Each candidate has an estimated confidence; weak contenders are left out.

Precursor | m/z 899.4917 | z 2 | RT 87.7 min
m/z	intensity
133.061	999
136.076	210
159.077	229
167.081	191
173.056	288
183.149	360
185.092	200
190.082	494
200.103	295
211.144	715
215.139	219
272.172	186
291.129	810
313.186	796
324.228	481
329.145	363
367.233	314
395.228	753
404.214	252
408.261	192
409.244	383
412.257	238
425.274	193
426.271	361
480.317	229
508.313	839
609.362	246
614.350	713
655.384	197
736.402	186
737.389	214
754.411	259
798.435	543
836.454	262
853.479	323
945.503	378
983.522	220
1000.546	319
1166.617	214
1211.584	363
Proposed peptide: QAILVNDVFPSPLITGN
Reliability: almost certain, 99%
Other contenders: nothing close
Mods: none
Formula: C82H132N20O25
Calculated mass: 1796.9672 Da
Precursor mass error: +0.9 ppm
Bond coverage: 11 of 16
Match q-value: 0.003
Precursor neutral mass: 1796.969 Da
Peptide ends: one end was not made by the enzyme
Labelled peaks:
133.061	999	y1
136.076	210	none
159.077	229	internal-TG
167.081	191	internal-PS-H2O
173.056	288	y2-NH3
183.149	360	internal-PL-CO
185.092	200	internal-PS
190.082	494	y2
200.103	295	b2
211.144	715	internal-PL
215.139	219	internal-IT
272.172	186	none
291.129	810	y3
313.186	796	b3
324.228	481	internal-PLI
329.145	363	internal-VND
367.233	314	none
395.228	753	internal-PSPL
404.214	252	y4
408.261	192	b4-H2O
409.244	383	b4-NH3
412.257	238	none
425.274	193	internal-PLIT
426.271	361	b4
480.317	229	none
508.313	839	b5-NH3
609.362	246	internal-PSPLIT
614.350	713	y6
655.384	197	none
736.402	186	b7-H2O
737.389	214	b7-NH3
754.411	259	b7
798.435	543	y8
836.454	262	b8-NH3
853.479	323	b8
945.503	378	y9
983.522	220	b9-NH3
1000.546	319	b9
1166.617	214	b11-H2O
1211.584	363	none

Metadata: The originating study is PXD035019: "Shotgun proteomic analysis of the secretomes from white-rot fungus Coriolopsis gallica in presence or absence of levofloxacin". Organism(s): Coriolopsis gallica. Conditions of this sample: strain: CLBE55 (BRFM 3473); material: culture supernatant (secretome); medium: M7 medium with 300 µM CuSO4. Peptides were generated by digestion with trypsin. Data were collected on Q Exactive HF.